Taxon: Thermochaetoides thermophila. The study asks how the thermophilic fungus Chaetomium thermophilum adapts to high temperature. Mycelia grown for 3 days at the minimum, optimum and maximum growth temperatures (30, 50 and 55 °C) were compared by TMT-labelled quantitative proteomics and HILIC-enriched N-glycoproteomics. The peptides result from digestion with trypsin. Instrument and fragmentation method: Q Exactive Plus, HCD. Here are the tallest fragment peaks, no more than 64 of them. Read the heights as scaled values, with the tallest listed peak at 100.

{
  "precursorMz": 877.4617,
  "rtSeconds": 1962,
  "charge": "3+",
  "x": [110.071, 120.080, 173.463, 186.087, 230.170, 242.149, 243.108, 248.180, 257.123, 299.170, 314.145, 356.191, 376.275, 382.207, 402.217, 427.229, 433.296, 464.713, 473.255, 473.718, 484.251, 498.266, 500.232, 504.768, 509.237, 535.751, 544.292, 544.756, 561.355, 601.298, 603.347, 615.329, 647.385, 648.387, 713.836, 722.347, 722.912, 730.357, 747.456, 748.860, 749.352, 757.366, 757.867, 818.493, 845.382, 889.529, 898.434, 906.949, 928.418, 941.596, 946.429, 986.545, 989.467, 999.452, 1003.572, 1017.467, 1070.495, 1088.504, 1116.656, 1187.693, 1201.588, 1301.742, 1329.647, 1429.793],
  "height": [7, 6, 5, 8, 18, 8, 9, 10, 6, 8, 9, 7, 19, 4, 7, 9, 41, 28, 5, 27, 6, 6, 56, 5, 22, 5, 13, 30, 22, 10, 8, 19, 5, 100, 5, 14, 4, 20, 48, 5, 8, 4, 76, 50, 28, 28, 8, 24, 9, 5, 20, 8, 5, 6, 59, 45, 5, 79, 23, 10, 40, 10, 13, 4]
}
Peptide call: (tmt)-GDAAADDTAALQNAINAAVSQGK(tmt)
How sure: 99%
Mods: a TMT 6/10/11-plex tag on the N-terminus and a TMT 6/10/11-plex tag on K23
Formula: C104[13C]8H186N30[15N]2O40
Theoretical neutral mass: 2629.3713 Da
Error: -3.1 ppm
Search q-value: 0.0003
Protein's organism: Chaetomium thermophilum
Marked peaks: [(648.39, "y4"), (1088.50, "b10"), (1003.57, "y8"), (818.49, "y6"), (747.46, "y5"), (1017.47, "b9"), (433.30, "y2"), (1201.59, "b11"), (889.53, "y7"), (845.38, "b7"), (1116.66, "y9"), (561.36, "y3"), (730.36, "b6"), (946.43, "b8"), (376.28, "y1"), (615.33, "b5"), (230.17, "intact tag"), (544.29, "b4"), (1329.65, "b12"), (1301.74, "y11"), (1187.69, "y10"), (928.42, "b8-H2O"), (427.23, "int. ALQN"), (314.15, "int. QNA"), (243.11, "int. QN"), (186.09, "int. NA"), (986.55, "y8-NH3"), (299.17, "int. NAI"), (242.15, "int. LQ"), (356.19, "int. LQN"), (402.22, "b2"), (257.12, "int. NAA"), (999.45, "b9-H2O"), (989.47, "a9"), (473.26, "b3"), (1070.50, "b10-H2O"), (1429.79, "y12")]